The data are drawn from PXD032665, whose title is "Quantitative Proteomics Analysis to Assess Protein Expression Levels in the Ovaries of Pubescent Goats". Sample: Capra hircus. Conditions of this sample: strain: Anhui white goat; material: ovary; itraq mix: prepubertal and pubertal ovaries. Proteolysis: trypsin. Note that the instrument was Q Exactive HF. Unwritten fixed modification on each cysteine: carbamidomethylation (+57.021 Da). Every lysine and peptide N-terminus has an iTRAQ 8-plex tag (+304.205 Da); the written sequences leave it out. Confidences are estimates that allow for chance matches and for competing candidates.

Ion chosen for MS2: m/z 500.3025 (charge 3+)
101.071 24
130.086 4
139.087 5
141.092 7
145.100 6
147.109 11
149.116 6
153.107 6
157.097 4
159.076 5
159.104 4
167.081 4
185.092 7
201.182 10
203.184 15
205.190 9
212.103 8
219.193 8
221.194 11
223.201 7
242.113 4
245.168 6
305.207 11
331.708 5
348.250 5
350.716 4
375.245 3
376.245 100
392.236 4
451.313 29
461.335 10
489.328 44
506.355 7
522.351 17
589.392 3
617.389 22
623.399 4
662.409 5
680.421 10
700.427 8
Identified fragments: y1+ +K = 451.31 | y2+ +A = 522.35 | y3+ +T = 623.40 | y4+ +G = 680.42 | b1+ +A = 376.25 | b2+ +L = 489.33 | b3+ +Q = 617.39 | y4-H2O+ = 662.41 | y4-H2O++ = 331.71 | b4-H2O+ = 700.43 | a1+ = 348.25 | a2+ = 461.34 | a3+ = 589.39 | internal TG = 159.08 | imm. Q = 101.07
Shortlist:
- ALQTTGTAK (99%)
Molecular formula: C51[13C]14H115N17[15N]2O20 | Precursor mass error: -8.0 ppm | Share of listed intensity explained: 63% | Bond coverage: 7 of 8 | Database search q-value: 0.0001 | Measured neutral mass: 1497.886 Da | Residues the ladder does not order: none